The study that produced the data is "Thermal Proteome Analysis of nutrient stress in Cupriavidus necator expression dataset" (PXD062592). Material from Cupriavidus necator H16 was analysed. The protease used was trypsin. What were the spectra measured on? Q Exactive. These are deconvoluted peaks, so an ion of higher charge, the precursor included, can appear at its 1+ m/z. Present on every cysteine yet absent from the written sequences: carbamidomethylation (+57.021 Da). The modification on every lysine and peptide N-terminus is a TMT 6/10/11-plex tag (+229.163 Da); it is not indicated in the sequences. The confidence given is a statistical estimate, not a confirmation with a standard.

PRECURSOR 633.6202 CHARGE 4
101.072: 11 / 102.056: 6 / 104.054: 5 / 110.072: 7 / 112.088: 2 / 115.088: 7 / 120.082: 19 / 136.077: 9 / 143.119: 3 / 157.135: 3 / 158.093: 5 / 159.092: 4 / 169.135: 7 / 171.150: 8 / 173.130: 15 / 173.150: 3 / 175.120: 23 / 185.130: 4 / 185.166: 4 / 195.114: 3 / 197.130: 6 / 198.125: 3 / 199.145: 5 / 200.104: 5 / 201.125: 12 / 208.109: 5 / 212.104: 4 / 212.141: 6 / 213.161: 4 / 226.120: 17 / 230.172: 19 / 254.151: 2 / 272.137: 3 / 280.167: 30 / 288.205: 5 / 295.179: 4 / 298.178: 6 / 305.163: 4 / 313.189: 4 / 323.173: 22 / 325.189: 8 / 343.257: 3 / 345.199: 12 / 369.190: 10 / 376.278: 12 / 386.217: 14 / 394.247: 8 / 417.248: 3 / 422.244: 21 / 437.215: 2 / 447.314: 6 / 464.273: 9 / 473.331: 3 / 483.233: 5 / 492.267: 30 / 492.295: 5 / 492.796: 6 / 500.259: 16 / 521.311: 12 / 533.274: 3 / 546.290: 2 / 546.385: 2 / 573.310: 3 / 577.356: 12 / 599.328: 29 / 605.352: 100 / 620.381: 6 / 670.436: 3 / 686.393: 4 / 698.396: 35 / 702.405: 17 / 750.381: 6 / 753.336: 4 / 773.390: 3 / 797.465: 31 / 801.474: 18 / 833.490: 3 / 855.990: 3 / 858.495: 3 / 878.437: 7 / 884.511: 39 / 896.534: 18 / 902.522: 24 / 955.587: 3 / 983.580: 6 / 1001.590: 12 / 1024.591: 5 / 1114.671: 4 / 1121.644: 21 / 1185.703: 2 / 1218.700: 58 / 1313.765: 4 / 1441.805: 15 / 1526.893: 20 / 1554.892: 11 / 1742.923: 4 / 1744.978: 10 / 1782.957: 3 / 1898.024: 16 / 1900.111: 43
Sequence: DFIPVTVIAQPPQVVVVNPNR (99%)
Modified residues: only the fixed ones
Calculated mass: 2530.4474 Da
Explained intensity: 74%
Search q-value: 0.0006
Protein match: Probable extra-cytoplasmic solute receptor (H16_A2980, Q0K7G5)
Protein positions: 127-147
Peak identities: 605.352 -> b3, 1218.700 -> y11, 884.511 -> b6-H2O, 698.396 -> y6, 797.465 -> y7, 492.267 -> b2, 280.167 -> PVT-H2O internal, 599.328 -> y5, 902.522 -> b6, 175.120 -> y1, 323.173 -> QPP internal, 422.244 -> PPQV internal, 1121.644 -> y10, 230.172 -> cleaved tag, 120.082 -> imm(F), 801.474 -> b5, 896.534 -> y8, 226.120 -> QP internal, 702.405 -> b4, 500.259 -> y4, 173.130 -> VT-CO internal, 386.217 -> y3, 577.356 -> a3, 521.311 -> PPQVV internal, 201.125 -> VT internal, 1001.590 -> b7, 345.199 -> b1, 101.072 -> imm(Q), 369.190 -> y3-NH3, 464.273 -> a2, 325.189 -> PQV internal, 171.150 -> VV-CO internal, 169.135 -> PV-CO internal, 298.178 -> PVT internal, 983.580 -> b7-H2O, 197.130 -> PV internal, 620.381 -> PPQVVV internal, 199.145 -> VV internal, 483.233 -> y4-NH3, 158.093 -> y1-NH3, 1024.591 -> y9, 200.104 -> AQ internal, 185.166 -> VI-CO internal, 313.189 -> IAQ internal, 1114.671 -> b8, 185.130 -> IA internal, 212.104 -> NP internal, 213.161 -> VI internal, 1313.765 -> b10, 195.114 -> PP internal, 198.125 -> QP-CO internal, 157.135 -> IA-CO internal, 272.137 -> y2-NH3, 1185.703 -> b9, 112.088 -> imm(R-NH3)